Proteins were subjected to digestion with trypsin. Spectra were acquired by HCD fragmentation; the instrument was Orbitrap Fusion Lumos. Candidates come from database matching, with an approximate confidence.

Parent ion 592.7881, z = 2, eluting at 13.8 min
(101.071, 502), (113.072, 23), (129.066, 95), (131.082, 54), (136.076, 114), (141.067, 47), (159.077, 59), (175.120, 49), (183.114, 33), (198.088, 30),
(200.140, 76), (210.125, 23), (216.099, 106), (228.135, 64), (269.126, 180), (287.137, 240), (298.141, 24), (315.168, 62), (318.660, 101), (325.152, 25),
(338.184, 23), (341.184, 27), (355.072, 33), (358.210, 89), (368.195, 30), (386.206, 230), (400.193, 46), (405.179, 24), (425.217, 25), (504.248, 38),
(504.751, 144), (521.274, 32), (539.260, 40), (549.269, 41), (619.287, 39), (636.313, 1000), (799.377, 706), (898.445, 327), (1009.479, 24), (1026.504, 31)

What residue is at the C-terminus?
Arginine [R].

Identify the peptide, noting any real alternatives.
ASQVYPNSYR (secure, 99%)

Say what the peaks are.
y(5) at 636.313 | y(6) at 799.377 | imm(Q) at 101.071 | y(7) at 898.445 | b(3) at 287.137 | b(4) at 386.206 | b(3)-H2O at 269.126 | y(8)-H2O++ at 504.751 | imm(Y) at 136.076 | int SQ at 216.099 | y(5)++ at 318.660 | a(4) at 358.210 | int QV-CO at 200.140 | int QV at 228.135 | int SQV at 315.168 | b(2) at 159.077 | a(2) at 131.082 | y(1) at 175.120 | b(2)-H2O at 141.067 | y(6)++ at 400.193 | b(5) at 549.269 | y(4) at 539.260 | y(5)-NH3 at 619.287 | a(5) at 521.274 | y(8) at 1026.504 | int SQ-H2O at 198.088 | b(4)-H2O at 368.195 | y(3) at 425.217 | y(8)-NH3 at 1009.479 | y(2) at 338.184

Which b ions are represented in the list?
b2, b3, b4 and b5.

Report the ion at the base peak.
Ion: y(5). m/z: 636.313. Corresponds to the last 5 residues (PNSYR), charge 1+.

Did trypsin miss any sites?
There are none.